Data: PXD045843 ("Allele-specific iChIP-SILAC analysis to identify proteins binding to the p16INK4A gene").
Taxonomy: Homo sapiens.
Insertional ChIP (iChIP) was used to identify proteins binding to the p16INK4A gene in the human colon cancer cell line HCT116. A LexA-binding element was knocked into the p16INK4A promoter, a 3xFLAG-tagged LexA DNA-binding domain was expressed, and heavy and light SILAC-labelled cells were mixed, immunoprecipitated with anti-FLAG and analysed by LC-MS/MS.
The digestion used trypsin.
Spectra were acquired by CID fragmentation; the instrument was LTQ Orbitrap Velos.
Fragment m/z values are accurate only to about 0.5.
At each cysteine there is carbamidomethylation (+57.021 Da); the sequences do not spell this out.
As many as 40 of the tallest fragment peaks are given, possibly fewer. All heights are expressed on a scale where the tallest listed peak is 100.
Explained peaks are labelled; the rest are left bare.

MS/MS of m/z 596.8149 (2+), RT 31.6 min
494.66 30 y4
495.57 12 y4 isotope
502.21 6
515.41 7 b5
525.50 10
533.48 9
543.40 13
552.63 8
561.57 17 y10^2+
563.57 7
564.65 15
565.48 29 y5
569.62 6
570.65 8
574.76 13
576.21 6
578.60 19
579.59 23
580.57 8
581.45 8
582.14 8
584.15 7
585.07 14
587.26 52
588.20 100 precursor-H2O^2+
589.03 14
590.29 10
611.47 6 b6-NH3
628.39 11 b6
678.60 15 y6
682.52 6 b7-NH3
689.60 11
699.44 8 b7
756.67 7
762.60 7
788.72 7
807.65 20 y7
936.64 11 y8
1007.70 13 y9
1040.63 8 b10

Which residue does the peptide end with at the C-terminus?
K, that is, lysine.

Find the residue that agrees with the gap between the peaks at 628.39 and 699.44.
Spacing 71.05 -> alanine (A), residue mass 71.04.

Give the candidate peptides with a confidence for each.
1. ANAEELANNLK[+6.0201] [99%]

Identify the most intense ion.
m/z 588.20 is identified as precursor-H2O^2+, representing the whole peptide after loss of water.

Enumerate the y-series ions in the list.
y4, y5, y6, y7, y8, y9 and y10.

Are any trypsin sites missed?
No missed sites.